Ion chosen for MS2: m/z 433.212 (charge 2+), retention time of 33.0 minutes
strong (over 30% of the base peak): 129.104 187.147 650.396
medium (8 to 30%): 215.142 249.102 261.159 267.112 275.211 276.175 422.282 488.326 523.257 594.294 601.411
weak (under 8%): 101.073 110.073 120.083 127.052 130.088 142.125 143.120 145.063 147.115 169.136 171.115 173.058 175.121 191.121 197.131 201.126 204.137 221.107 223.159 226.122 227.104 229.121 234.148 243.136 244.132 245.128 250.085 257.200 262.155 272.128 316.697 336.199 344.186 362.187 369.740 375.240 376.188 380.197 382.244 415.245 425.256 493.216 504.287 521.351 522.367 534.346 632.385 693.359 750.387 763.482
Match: DGVAFDGGK - confident
Modifications: none
Chemical formula: C37H56N10O14
Share of listed intensity explained: 25%
Bond coverage: 8 of 8
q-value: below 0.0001
Measured neutral mass: 864.409 Da
Order not fixed by the main ion series: none
Identified fragments: {"147.115": "y1", "204.137": "y2", "261.159": "y3", "376.188": "y4", "523.257": "y5", "594.294": "y6", "693.359": "y7", "750.387": "y8", "173.058": "b2", "272.128": "b3", "129.104": "y1-18", "130.088": "y1-17", "145.063": "a2", "244.132": "a3", "120.083": "immonium F"}
Apparently also in the isolation window: TIEVFKK, charge 2, m/z 432.77; its peaks: b2 215.142, y2 275.211, b3 344.186, y3 422.282, y4 521.351, y5 650.396, y6 763.482

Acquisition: Experimental condition: material: bacterial cells; medium: meat simulation medium; time: exponential growth phase. Enzymatic digestion was performed using trypsin. The instrument in this experiment was Q Exactive HF-X; ions were fragmented by HCD.